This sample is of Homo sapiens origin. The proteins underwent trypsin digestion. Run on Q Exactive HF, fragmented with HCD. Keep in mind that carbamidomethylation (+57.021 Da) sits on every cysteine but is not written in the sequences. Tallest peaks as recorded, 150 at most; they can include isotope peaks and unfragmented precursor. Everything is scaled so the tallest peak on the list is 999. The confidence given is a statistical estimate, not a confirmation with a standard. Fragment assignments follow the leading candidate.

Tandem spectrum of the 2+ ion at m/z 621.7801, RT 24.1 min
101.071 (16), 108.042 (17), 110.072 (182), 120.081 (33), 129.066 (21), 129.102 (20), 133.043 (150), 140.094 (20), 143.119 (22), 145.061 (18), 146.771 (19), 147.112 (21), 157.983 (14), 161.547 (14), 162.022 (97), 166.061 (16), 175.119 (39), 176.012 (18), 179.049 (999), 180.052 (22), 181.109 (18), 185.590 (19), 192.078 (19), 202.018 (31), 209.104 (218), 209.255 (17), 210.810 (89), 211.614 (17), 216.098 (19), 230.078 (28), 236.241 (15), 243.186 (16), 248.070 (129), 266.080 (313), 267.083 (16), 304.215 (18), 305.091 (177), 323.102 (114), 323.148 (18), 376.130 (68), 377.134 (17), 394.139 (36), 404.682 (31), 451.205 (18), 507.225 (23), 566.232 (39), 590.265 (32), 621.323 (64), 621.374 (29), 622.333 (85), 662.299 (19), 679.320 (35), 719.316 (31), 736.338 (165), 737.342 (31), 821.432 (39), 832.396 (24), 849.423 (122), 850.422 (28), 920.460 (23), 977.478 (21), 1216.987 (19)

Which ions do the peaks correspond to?
179.049 [y1] | 266.080 [y2] | 209.104 [b2] | 110.072 [immonium H] | 305.091 [y3-H2O] | 736.338 [b7] | 133.043 [immonium C(cam)] | 248.070 [y2-H2O] | 849.423 [b8] | 323.102 [y3] | 376.130 [y4-H2O] | 821.432 [a8] | 566.232 [b5] | 394.139 [y4] | 679.320 [b6] | 737.342 [b7 isotope] | 719.316 [b7-NH3] | 850.422 [b8 isotope] | 832.396 [b8-NH3] | 507.225 [y5] | 920.460 [b9] | 180.052 [y1 isotope] | 129.066 [int(AG)] | 977.478 [b10] | 216.098 [int(AGS)] | 451.205 [b4] | 323.148 [b3] | 181.109 [a2] | 145.061 [int(GS)] | 377.134 [y4-H2O isotope] | 101.071 [immonium Q] | 267.083 [y2 isotope]

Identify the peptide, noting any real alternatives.
AHNQDLGLAGSC
Chance of being right: 99%

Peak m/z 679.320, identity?
m/z 679.320 corresponds to b6, i.e. the first 6 residues (AHNQDL), charge 1+.